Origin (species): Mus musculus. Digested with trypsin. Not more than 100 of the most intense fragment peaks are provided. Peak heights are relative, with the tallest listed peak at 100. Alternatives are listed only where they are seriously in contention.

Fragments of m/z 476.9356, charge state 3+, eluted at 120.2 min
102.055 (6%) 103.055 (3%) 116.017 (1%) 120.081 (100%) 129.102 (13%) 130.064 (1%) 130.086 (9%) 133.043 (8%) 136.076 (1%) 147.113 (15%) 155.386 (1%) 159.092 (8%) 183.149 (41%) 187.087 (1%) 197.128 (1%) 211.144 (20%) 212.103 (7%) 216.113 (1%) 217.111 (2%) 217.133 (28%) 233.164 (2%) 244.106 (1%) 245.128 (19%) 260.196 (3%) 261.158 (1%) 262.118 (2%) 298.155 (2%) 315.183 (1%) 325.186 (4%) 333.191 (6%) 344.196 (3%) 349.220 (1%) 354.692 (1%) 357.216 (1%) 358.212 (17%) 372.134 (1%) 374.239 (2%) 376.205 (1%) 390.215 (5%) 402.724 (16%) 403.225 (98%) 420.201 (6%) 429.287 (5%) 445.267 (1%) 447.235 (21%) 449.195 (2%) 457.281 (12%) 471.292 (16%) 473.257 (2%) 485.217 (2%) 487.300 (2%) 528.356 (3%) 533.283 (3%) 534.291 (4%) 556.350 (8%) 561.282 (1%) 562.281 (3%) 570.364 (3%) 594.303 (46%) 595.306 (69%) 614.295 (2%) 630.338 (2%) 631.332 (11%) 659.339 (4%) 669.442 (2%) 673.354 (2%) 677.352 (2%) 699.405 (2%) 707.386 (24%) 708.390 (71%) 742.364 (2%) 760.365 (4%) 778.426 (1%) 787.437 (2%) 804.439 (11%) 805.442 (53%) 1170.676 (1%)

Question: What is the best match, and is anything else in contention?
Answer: VPFLVLEC[Carbamidomethyl]PNLK
Confidence: 99%

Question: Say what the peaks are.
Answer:
m/z 120.081: F immonium
m/z 471.292: y4
m/z 147.113: y1
m/z 129.102: y1-H2O
m/z 457.281: b4
m/z 130.086: y1-NH3
m/z 133.043: C(cam) immonium
m/z 556.350: b5
m/z 102.055: E immonium
m/z 429.287: a4
m/z 760.365: y6
m/z 325.186: int(PNL)
m/z 344.196: b3
m/z 570.364: int(PFLVL)
m/z 528.356: a5
m/z 260.196: y2
m/z 742.364: y6-H2O
m/z 374.239: y3
m/z 614.295: y5-NH3
m/z 699.405: int(PFLVLE)
m/z 485.217: int(C[Carbamidomethyl]PNL)
m/z 372.134: int(C[Carbamidomethyl]PN)
m/z 197.128: b2
m/z 357.216: y3-NH3
Likely co-fragmented peptide: FPLFGGWK/2 at m/z 476.26, with b2 245.128, y2 333.191, b3 358.212, y3 390.215, y4 447.235, y5 594.303, y6 707.386, y7 804.439